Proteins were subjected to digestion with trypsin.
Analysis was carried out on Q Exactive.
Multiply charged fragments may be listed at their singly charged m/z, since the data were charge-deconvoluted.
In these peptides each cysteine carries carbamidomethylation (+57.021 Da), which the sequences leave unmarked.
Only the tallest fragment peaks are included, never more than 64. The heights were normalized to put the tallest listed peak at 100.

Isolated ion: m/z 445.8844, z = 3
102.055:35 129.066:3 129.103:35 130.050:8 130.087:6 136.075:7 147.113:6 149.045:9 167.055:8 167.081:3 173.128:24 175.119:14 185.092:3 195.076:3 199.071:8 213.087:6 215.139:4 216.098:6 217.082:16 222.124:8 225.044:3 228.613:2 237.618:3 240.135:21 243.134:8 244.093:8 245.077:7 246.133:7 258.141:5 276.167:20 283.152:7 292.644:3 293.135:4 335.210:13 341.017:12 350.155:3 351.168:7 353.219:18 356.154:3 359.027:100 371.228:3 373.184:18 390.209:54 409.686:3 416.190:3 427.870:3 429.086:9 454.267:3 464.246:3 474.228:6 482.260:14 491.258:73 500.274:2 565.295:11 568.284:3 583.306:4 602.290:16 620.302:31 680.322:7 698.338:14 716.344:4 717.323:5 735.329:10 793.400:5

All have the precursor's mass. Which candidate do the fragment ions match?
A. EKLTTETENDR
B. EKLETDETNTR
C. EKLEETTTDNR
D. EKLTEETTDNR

The answer is B. In terms of matched b and y ions, the counts are 3 for A, 11 for B, 4 for C and 4 for D.

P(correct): 0.99
Annotation: 175.119 [y1]; 276.167 [y2]; 390.209 [y3]; 491.258 [y4]; 246.133 [y4++]; 620.302 [y5]; 735.329 [y6]; 258.141 [b2]; 371.228 [b3]; 500.274 [b4]; 716.344 [b6]; 373.184 [y3-NH3]; 474.228 [y4-NH3]; 237.618 [y4-NH3++]; 602.290 [y5-H2O]; 717.323 [y6-H2O]; 409.686 [y7-H2O++]; 240.135 [b2-H2O]; 353.219 [b3-H2O]; 482.260 [b4-H2O]; 583.306 [b5-H2O]; 698.338 [b6-H2O]; 102.055 [a1]; 199.071 [int. TD-H2O]; 215.139 [int. LE-CO]; 216.098 [int. TN]; 217.082 [int. TD]; 243.134 [int. LE]; 245.077 [int. DE]